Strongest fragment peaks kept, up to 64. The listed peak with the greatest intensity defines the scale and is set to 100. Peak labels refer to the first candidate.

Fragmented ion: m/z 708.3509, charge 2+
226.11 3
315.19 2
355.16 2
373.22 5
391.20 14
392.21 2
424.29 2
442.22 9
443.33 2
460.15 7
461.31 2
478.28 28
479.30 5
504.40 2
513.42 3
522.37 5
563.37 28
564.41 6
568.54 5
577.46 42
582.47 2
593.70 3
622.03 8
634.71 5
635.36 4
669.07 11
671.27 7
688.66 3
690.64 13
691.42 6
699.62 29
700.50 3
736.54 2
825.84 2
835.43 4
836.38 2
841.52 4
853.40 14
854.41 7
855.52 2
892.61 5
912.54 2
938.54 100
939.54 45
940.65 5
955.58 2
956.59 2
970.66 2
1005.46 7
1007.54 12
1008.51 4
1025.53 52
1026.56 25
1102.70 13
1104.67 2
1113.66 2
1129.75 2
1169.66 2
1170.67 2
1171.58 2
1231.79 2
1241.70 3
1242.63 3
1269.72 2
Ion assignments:
- y8, 938.54
- y9, 1025.53
- y8 13C, 939.54
- y10++, 577.46
- precursor-H2O++, 699.62
- b4, 478.28
- y5, 563.37
- y9 13C, 1026.56
- b3, 391.20
- b7, 853.40
- y9-H2O, 1007.54
- b7 13C, 854.41
- b4-H2O, 460.15
- y5 13C, 564.41
- b3-H2O, 373.22
- b4 13C, 479.30
- b7-H2O, 835.43
- y7, 841.52
- b11, 1241.70
- y9++, 513.42
- b3 13C, 392.21
Match: FDKSPYDGFAIR
ID confidence: near certain
Could also be: none
Mods: none; Chemical formula: C66H94N16O19; Calculated mass: 1414.6881 Da; Share of listed intensity explained: 72%; From protein: Molybdopterin molybdenumtransferase (moeA, P65407); Protein positions: 53-64; Organism: Staphylococcus aureus; Neutral mass: 1414.687 Da; Residues the ladder does not order: F1-D2, Y6-D7, G8-I11

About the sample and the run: Material from Staphylococcus aureus subsp. aureus str. Newman was analysed. Conditions of this sample: strain: Newman; material: cells; medium: chemically defined medium without methionine; treatment: methionine addition after methionine deprivation; dose: 10 mM methionine. The sample was digested using trypsin. Low-resolution MS/MS; allow 0.5 m/z on fragment masses.